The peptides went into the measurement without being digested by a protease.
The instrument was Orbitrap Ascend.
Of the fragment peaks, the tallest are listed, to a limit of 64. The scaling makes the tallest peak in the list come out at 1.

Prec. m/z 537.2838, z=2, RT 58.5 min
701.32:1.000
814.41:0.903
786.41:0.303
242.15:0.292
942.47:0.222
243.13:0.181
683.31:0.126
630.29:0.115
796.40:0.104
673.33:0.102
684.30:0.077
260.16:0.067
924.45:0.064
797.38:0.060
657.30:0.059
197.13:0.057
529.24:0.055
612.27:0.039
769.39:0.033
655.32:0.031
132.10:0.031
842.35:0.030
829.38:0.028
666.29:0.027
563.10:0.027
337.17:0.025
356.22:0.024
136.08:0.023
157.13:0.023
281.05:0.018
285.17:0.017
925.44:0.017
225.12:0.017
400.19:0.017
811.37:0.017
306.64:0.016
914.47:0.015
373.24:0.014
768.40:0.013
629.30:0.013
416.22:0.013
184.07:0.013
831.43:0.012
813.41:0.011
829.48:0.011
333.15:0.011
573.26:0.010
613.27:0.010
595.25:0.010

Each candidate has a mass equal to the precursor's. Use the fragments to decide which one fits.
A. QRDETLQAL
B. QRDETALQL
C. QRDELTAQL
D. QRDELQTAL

B, sequence QRDETALQL. Match counts for b and y ions: 6 for A, 10 for B, 7 for C and 5 for D.

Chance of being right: 99%
Matched peaks: b6 = 701.32; b7 = 814.41; a7 = 786.41; y2-H2O = 242.15; b8 = 942.47; y2-NH3 = 243.13; b6-H2O = 683.31; b5 = 630.29; b7-H2O = 796.40; a6 = 673.33; b6-NH3 = 684.30; y2 = 260.16; b8-H2O = 924.45; b7-NH3 = 797.38; b4 = 529.24; b5-H2O = 612.27; y1 = 132.10; y3-NH3 = 356.22; b2 = 285.17; b8-NH3 = 925.44; b3 = 400.19; b5-H2O²⁺ = 306.64; a8 = 914.47; y3 = 373.24